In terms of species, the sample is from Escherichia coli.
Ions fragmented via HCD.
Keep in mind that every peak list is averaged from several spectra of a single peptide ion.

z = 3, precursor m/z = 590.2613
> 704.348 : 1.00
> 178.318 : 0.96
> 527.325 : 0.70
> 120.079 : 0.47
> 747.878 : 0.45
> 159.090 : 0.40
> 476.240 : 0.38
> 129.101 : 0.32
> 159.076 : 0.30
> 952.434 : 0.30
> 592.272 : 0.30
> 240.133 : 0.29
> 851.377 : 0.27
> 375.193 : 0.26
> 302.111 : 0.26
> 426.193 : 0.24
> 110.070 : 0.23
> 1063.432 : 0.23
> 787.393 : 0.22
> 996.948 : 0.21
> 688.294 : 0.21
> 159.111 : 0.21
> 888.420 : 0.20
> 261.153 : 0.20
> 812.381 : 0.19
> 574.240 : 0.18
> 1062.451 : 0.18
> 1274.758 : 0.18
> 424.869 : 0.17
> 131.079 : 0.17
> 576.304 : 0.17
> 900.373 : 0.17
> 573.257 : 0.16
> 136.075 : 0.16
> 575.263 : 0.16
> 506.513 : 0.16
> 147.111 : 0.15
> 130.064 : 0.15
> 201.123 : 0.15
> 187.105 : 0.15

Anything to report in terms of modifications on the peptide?
Yes. To report: oxidation on M9.

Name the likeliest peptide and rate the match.
* ASVEDWETM[Oxidation]IDTNNK, 99%

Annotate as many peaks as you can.
147.111 [y1 +K] | 261.153 [y2 +N] | 131.079 [y2++] | 375.193 [y3 +N] | 476.240 [y4 +T] | 704.348 [y6 +ID] | 851.377 [y7 +M[Oxidation]] | 426.193 [y7++] | 952.434 [y8 +T] | 159.076 [b2 +AS] | 688.294 [b6] | 129.101 [y1-H2O] | 573.257 [y5-H2O] | 574.240 [y5-NH3] | 787.393 [y7-CH4SO] | 888.420 [y8-CH4SO] | 1063.432 [y9-H2O] | 240.133 [b3-H2O] | 900.373 [b8-H2O] | 159.111 [SV-CO internal] | 187.105 [SV internal] | 302.111 [DW internal] | 159.090 [W immonium]

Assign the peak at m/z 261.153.
The identity of the m/z 261.153 peak is y2: the last 2 residues (NK), charge 1+.